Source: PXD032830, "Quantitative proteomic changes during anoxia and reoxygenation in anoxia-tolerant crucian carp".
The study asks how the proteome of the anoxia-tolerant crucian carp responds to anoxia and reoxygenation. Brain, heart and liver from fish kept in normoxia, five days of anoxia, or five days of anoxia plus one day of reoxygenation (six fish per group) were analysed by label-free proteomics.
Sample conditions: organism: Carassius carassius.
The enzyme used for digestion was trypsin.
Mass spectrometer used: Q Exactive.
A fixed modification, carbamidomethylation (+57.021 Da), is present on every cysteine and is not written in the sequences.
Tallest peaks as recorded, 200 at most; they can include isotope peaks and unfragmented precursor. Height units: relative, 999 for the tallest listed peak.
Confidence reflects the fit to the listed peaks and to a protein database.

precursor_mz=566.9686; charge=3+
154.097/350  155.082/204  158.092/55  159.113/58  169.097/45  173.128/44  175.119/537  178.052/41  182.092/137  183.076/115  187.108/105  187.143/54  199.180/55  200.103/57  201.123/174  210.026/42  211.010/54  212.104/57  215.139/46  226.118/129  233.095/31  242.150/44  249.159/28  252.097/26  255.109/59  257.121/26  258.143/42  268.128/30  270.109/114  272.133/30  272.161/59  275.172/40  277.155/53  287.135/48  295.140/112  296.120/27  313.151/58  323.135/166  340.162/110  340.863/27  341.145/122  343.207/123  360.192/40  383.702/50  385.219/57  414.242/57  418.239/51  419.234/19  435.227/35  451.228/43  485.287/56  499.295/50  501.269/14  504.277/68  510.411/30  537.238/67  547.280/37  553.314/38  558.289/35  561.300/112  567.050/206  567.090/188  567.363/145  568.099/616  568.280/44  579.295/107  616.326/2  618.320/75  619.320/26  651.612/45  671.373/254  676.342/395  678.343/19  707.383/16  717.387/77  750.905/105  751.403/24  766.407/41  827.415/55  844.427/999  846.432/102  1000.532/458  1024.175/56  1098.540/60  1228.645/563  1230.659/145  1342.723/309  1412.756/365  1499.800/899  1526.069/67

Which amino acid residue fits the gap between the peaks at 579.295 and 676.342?
With a residue mass of 97.053, proline (P) matches the gap of 97.047.

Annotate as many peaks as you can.
175.119 → y1 +R
451.228 → y3 +FE
226.118 → y3²⁺
579.295 → y4 +Q
676.342 → y5 +P
844.427 → y7 +PA
1000.532 → y8 +R
558.289 → y9²⁺ +D
1228.645 → y10 +I
671.373 → y11²⁺ +L
1412.756 → y12 +A
1499.800 → y13 +S
200.103 → b2 +QA
287.135 → b3 +S
158.092 → y1-NH3
1098.540 → y9-NH3
182.092 → b2-H2O
183.076 → b2-NH3
270.109 → b3-NH3
340.162 → b4-H2O
341.145 → b4-NH3
419.234 → b8-H2O²⁺
1230.659 → b12-H2O
616.326 → b12-NH3²⁺
561.300 → parent-NH3³⁺
169.097 → internal-PA
272.133 → internal-DR
272.161 → internal-SAL
385.219 → internal-IDR

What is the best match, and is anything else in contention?
QASALIDRPAPQFER - almost certain, 99%

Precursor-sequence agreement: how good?
The calculated m/z equals 566.9689; accordingly, the error equals -0.6 ppm.

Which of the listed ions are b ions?
b2 and b3.

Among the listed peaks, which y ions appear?
y1, y3, y4, y5, y7, y8, y9, y10, y11, y12 and y13.

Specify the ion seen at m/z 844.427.
The identity of the m/z 844.427 peak is y7: the last 7 residues (PAPQFER), charge 1+.